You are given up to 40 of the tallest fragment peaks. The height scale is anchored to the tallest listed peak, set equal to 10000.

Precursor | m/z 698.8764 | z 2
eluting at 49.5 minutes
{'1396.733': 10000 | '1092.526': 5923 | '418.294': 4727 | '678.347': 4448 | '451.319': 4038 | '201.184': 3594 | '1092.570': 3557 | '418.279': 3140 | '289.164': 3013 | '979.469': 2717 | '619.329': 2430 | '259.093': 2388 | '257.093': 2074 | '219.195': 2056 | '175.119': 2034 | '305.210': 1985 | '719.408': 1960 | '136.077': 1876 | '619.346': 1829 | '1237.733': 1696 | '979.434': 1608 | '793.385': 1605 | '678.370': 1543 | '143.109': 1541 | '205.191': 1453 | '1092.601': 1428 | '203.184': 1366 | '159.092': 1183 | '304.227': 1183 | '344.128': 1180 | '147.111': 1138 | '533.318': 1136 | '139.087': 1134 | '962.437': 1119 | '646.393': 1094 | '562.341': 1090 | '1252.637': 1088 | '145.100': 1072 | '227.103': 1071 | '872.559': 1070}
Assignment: (+304.21)-LWDFIENR
Certainty: 0.99
Modifications: an iTRAQ 8-plex tag on the N-terminus; Chemical formula: C58[13C]7H97N16[15N]O17; Precursor mass error: -5.1 ppm; Matched intensity: 25%; Cleavages seen: 5 of 7; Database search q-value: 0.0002; Source protein: E3 ubiquitin-protein ligase makorin-2 (MKRN2, A0ABI7X4U7); Precursor neutral mass: 1395.738 Da
Ions assigned: b1 = 418.294, y5 = 678.347, y2 = 289.164, y7 = 979.469, y1 = 175.119, b3 = 719.408, y6 = 793.385, immonium W = 159.092, y7-NH3 = 962.437

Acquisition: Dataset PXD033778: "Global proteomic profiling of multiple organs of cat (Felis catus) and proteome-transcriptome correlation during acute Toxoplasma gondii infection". Sample origin: Felis catus. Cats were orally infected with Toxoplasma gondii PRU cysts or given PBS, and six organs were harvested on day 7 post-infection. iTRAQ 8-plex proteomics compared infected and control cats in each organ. Experimental condition: time: 7 days post-infection. The protease used was trypsin. Measurements were performed with TripleTOF 5600 as the instrument.